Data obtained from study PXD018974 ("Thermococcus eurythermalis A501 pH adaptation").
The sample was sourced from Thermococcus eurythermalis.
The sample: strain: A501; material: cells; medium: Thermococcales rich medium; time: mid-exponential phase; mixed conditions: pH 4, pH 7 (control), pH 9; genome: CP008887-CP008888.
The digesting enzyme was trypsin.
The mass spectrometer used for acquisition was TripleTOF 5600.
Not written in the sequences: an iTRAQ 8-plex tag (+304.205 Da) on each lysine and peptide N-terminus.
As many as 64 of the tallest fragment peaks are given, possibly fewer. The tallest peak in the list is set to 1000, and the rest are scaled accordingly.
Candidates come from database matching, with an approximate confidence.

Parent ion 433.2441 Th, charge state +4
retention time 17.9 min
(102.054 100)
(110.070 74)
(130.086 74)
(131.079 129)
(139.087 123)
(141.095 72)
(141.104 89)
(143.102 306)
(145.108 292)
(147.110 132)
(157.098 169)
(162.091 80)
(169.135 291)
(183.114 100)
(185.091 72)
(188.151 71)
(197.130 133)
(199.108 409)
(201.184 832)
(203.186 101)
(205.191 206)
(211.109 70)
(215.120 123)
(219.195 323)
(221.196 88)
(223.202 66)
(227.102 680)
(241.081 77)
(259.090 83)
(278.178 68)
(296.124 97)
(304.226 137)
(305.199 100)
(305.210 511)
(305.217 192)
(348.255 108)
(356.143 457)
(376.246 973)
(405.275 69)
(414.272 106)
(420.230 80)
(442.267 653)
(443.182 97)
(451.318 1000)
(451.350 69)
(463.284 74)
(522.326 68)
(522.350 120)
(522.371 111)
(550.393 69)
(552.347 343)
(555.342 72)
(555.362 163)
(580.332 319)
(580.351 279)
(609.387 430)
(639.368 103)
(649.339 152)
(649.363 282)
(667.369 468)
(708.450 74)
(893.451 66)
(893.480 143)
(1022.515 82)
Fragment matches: imm. E 102.054 | y3 2+ 305.199 | tag ion 305.210 | a1 348.255 | PEE internal 356.143 | b1 376.246 | a2 405.275 | SPEE internal 443.182 | y1 451.318 | y2 522.350 | a3 552.347 | b3 580.332 | y3 609.387 | a4 639.368 | y9 2+ 649.339 | b4-H2O 649.363 | b4 667.369 | y4 708.450 | b6 893.480 | b7 1022.515
Call: AGFSPEEVSAK
Chance of being right: 0.99
Molecular formula: C63[13C]14H124N18[15N]2O24
Calculated mass: 1728.9508 Da
Precursor mass error: -2.0 ppm
Cleavages seen: 9 of 10
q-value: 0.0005
Organism: Thermococcus eurythermalis
Precursor neutral mass: 1728.947 Da
Stretches of unproven order: P5-E6